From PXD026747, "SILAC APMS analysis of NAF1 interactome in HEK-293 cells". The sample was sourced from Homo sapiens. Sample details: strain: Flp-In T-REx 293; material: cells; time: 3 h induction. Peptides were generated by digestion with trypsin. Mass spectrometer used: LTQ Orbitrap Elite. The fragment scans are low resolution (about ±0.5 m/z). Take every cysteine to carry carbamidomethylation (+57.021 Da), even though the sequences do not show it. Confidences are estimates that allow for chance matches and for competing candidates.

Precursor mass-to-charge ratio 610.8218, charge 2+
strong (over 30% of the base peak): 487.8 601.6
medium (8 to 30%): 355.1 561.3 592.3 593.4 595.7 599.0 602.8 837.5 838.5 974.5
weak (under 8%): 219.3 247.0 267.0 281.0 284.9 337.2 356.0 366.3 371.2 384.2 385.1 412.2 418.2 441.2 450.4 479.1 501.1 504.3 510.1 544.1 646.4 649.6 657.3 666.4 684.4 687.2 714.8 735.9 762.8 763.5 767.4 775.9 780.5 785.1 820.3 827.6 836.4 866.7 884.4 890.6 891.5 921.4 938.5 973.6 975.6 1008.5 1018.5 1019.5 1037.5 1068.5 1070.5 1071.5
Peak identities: y2 +WK[+4.0251] = 337.2, y6 = 780.5, y7 +G = 837.5, y8 +H = 974.5, y8(2+) = 487.8, y9(2+) +F = 561.3, b3 +VFH = 384.2, b6 +GNE = 684.4, b8 +SL = 884.4, b9 +W = 1070.5, y6-NH3 = 763.5, b3-H2O = 366.3, precursor-H2O(2+) = 601.6, b3+i = 385.1, y7+i = 838.5, y8+i = 975.6, b9+i = 1071.5
Putative IDs: {"VFHGNESLWK[+4.0251]": "very high"}
Modifications: a SILAC label on K10 | Molecular formula: C57H77[2H]4N15O15 | Calculated monoisotopic mass: 1219.6288 Da | Precursor error: +0.2 ppm | Cleavages seen: 7 of 9 | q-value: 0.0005 | Source protein: Dehydrogenase/reductase SDR family member 2, mitochondrial (DHRS2, Q13268) | Protein positions: 225-234 | Species: Homo sapiens | Order taken from the database: N5-E6, S7-L8